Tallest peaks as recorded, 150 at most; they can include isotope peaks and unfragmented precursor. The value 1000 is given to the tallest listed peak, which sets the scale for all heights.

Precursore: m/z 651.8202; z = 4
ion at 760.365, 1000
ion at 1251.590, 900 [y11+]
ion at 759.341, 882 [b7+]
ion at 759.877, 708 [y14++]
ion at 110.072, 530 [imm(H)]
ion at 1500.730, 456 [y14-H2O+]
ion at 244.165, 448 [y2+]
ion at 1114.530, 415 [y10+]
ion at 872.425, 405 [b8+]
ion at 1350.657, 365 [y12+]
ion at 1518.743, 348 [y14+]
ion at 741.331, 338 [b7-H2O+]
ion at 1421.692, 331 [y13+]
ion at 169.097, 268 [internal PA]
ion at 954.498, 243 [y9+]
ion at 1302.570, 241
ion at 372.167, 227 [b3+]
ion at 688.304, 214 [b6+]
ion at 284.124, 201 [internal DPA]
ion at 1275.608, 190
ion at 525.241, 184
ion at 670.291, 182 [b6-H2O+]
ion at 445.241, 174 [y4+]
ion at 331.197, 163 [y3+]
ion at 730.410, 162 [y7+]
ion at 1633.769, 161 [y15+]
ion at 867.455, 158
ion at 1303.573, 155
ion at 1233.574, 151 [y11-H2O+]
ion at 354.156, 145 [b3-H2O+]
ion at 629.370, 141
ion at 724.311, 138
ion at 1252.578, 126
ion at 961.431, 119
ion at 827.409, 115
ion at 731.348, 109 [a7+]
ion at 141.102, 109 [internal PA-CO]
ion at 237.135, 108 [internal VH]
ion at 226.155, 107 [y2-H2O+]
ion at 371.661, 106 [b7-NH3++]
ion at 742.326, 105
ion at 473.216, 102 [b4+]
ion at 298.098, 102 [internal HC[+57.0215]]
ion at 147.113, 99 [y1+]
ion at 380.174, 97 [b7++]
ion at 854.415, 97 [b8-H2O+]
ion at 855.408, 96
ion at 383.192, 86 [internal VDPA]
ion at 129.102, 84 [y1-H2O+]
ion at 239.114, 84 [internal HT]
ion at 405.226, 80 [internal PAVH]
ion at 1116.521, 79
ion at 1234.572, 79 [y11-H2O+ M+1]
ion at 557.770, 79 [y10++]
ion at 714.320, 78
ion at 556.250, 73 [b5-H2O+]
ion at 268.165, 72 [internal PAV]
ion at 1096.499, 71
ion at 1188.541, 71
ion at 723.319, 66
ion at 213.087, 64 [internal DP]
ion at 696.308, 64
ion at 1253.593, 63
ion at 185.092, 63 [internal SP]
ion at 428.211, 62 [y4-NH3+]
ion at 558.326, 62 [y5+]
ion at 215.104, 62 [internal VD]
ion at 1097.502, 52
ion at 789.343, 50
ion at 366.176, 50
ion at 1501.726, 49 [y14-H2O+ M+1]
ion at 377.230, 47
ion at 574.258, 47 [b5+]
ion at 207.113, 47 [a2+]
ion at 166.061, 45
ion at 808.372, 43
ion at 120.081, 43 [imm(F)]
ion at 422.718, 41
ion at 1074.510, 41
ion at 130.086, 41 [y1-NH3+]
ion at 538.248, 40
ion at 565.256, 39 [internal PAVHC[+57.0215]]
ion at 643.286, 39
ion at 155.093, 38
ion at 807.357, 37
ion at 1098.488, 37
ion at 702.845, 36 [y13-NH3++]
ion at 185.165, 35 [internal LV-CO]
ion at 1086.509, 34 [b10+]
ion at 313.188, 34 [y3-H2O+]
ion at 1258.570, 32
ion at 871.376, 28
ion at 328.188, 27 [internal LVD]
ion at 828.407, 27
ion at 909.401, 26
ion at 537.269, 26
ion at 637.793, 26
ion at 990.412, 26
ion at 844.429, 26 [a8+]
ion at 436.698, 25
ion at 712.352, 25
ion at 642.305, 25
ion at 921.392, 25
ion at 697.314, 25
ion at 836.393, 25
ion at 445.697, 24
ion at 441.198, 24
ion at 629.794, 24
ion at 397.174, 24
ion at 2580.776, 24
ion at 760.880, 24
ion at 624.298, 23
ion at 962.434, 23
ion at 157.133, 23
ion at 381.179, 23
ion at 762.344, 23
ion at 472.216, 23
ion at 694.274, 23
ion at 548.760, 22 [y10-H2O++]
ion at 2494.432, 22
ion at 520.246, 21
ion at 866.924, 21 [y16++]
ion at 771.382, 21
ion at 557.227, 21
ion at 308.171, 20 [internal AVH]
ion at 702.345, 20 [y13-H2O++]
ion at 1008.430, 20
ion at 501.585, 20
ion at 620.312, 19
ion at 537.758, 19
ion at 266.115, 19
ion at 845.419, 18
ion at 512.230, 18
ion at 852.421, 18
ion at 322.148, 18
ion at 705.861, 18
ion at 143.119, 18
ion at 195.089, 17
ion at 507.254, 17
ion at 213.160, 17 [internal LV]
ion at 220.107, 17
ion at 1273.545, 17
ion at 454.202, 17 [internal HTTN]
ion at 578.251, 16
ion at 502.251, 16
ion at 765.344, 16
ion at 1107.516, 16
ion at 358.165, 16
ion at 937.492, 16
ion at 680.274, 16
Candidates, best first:
#1 SFHTTNALVDPAVHC[+57.0215]SHTAINSPK (near certain, 99%)
Modifications: carbamidomethylation on C15
Calculated monoisotopic mass: 2603.2551 Da
Intensity explained: 69%
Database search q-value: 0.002
Species: Acanthamoeba castellanii
Stretches of unproven order: S1-H3, S16-H17, T18-A19

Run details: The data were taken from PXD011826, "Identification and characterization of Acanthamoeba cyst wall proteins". The sample was taken from Acanthamoeba castellanii str. Neff. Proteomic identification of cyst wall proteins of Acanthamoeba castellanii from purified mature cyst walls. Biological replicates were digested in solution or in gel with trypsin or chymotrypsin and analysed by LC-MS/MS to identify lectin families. Sample details: strain: Neff; material: purified mature cyst walls. enzyme=trypsin.